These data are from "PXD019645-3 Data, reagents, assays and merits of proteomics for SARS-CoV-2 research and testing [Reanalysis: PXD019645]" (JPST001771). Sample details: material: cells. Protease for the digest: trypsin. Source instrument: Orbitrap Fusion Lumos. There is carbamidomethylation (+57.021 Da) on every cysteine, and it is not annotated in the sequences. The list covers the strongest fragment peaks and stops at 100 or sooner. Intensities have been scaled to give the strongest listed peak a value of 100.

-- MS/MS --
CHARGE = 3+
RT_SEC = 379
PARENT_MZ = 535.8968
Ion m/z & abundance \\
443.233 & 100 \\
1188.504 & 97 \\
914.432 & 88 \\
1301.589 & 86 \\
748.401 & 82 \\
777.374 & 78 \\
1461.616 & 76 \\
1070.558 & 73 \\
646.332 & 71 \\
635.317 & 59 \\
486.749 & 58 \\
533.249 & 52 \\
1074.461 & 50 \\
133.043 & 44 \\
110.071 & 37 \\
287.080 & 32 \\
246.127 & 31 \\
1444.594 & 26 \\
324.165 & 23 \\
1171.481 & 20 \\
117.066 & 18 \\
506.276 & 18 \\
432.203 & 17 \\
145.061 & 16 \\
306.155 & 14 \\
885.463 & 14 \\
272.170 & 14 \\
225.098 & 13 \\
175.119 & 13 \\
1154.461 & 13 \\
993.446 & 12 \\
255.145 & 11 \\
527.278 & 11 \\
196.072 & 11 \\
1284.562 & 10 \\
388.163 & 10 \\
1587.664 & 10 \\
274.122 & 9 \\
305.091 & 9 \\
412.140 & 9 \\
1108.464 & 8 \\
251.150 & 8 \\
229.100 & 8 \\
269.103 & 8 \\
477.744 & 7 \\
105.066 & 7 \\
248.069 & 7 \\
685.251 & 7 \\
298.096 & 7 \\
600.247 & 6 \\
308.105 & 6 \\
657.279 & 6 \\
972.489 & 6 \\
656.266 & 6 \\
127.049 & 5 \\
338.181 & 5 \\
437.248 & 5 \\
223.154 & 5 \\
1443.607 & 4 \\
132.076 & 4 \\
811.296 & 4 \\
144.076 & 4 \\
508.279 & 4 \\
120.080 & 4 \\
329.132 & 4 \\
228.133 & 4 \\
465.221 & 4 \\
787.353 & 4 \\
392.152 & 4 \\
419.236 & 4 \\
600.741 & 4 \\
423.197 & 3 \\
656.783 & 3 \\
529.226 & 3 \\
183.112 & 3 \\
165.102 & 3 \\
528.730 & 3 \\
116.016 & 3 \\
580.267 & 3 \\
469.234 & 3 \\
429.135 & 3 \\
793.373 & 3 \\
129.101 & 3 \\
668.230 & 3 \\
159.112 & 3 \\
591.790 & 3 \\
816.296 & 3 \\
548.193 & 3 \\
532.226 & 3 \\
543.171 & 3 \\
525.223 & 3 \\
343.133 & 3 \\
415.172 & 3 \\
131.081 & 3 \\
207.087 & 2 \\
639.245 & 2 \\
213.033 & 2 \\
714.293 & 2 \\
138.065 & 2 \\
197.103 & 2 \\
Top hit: GSCLNCHMLTCPR
Reliability: secure, 99%
Modifications: only the fixed ones | Theoretical neutral mass: 1604.6680 Da | Precursor error: +0.3 ppm | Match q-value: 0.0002 | Neutral mass: 1604.669 Da
Fragment annotation:
Imm-H 110.071
a2 117.066
b2-H2O 127.049
Imm-C(cam) 133.043
b2 145.061
y1 175.119
LN internal 228.133
CL-CO internal 246.127
SC internal 248.069
y2-NH3 255.145
y2 272.170
CL internal 274.122
b3-H2O 287.080
CH internal 298.096
b3 305.091
CLN internal 388.163
NCH internal 412.140
y3-NH3 415.172
CHM internal 429.135
y3 432.203
LNCH internal 525.223
y8-H2O++ 528.730
y8-NH3++ 529.226
y4 533.249
CLNC internal 548.193
y5 646.332
y6 777.374
b7-H2O 811.296
y7 914.432
y8 1074.461
y9-NH3 1171.481
y9 1188.504
y10-NH3 1284.562
y10 1301.589
y11-H2O 1443.607
y11-NH3 1444.594
y11 1461.616